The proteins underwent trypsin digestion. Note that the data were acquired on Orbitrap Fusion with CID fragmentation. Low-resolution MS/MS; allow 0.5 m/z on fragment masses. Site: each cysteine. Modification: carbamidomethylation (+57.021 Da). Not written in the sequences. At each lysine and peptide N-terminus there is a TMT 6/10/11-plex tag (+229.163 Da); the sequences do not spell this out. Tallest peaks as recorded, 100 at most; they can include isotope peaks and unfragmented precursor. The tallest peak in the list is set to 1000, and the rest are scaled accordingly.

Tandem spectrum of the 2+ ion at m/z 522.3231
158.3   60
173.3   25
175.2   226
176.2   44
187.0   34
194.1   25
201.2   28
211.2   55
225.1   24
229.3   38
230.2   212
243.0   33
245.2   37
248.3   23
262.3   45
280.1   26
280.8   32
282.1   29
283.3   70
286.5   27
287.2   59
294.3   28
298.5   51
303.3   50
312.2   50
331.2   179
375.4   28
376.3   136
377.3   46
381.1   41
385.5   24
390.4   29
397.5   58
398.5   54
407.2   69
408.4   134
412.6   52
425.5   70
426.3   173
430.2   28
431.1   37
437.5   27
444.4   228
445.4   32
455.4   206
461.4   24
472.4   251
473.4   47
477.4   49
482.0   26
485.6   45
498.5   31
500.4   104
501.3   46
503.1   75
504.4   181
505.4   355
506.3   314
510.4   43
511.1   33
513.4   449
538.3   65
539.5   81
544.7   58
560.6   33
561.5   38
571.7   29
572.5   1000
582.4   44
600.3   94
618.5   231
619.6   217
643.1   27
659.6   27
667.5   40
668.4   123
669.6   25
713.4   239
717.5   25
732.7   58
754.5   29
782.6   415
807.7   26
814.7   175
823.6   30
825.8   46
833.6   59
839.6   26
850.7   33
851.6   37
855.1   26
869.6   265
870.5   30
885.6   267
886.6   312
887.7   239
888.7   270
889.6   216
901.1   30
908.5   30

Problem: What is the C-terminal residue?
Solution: That is arginine (R).

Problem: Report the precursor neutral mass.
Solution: It is 1042.632 Da, since (m/z − 1.00728) × 2 gives that value.

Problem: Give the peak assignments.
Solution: 175.2 [y1], 245.2 [y2-NH3], 262.3 [y2], 303.3 [a1], 331.2 [b1], 375.4 [y3], 426.3 [b2-H2O], 444.4 [b2], 445.4 [b2 M+1], 455.4 [y4-NH3], 472.4 [y4], 473.4 [y4 M+1], 513.4 [precursor-H2O++], 572.5 [b3], 582.4 [y5-H2O], 600.3 [y5], 713.4 [y6], 782.6 [b5], 851.6 [b6-H2O], 869.6 [b6], 870.5 [b6 M+1]

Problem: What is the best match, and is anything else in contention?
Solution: TLQPLSR, high, 99%

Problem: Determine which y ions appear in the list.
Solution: y1, y2, y3, y4, y5 and y6.

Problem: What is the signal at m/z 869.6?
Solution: You are looking at b6 at m/z 869.6, which corresponds to the first 6 residues (TLQPLS), charge 1+.